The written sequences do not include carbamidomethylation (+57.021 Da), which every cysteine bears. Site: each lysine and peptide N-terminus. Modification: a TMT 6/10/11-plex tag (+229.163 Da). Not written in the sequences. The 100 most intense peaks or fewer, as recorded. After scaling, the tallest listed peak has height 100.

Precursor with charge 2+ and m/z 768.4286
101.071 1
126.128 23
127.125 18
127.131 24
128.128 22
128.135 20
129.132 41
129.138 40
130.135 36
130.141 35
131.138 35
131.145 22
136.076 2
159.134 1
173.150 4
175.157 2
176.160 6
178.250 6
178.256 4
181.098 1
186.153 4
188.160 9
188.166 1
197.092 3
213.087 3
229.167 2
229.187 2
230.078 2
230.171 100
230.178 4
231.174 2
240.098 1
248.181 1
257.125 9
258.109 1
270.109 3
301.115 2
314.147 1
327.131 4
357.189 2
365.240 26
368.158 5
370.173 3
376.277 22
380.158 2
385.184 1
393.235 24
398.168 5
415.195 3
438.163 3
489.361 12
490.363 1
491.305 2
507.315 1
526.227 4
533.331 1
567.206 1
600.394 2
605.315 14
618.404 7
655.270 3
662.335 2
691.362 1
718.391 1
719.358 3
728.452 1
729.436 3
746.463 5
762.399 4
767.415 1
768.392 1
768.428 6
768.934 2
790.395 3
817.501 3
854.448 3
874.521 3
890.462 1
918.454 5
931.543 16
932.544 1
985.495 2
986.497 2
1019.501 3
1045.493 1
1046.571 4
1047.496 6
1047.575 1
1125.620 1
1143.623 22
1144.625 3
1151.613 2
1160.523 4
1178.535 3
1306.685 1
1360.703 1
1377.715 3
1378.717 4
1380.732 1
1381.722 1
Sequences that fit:
#1 YPDGGAQELK	99%
Monoisotopic mass: 1534.8397 Da
Precursor mass error: +1.9 ppm
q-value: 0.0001
Species: Desulfitobacterium hafniense
Neutral mass: 1534.843 Da
Labelled peaks:
  376.28 y(1)
  489.36 y(2)
  618.40 y(3)
  746.46 y(4)
  817.50 y(5)
  874.52 y(6)
  931.54 y(7)
  1046.57 y(8)
  1143.62 y(9)
  393.24 b(1)
  605.32 b(3)
  662.34 b(4)
  719.36 b(5)
  790.40 b(6)
  918.45 b(7)
  1047.50 b(8)
  600.39 y(3)-18
  728.45 y(4)-18
  729.44 y(4)-17
  1125.62 y(9)-18
  365.24 a(1)
  691.36 a(5)
  762.40 a(6)
  890.46 a(7)
  1019.50 a(8)
  768.43 precursor^2
  213.09 int PD
  230.08 int DGG
  240.10 int QE-18
  257.13 int GAQ
  258.11 int QE
  270.11 int PDG
  301.12 int DGGA
  314.15 int GGAQ
  327.13 int PDGG
  398.17 int PDGGA
  526.23 int PDGGAQ
  101.07 imm(Q)
  136.08 imm(Y)
  230.17 intact tag
  126.13 reporter ion
  127.13 reporter ion
  127.13 reporter ion
  128.13 reporter ion
  128.14 reporter ion
  129.13 reporter ion
  129.14 reporter ion
  130.14 reporter ion
  130.14 reporter ion
  131.14 reporter ion
  131.15 reporter ion
  231.17 intact tag iso1
  490.36 y(2) iso1
  768.93 precursor^2 iso1
  932.54 y(7) iso1
  1047.58 y(8) iso1
  1144.63 y(9) iso1

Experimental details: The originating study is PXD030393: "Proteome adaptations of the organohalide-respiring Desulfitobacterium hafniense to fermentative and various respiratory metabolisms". Sample: Desulfitobacterium hafniense DCB-2. Sample details: strain: DCB-2; material: cells; extract: OFF-Gel peptide fraction; fraction: 01. The digest was prepared with trypsin. Fragment spectra were generated by HCD and measured on Orbitrap Fusion Lumos.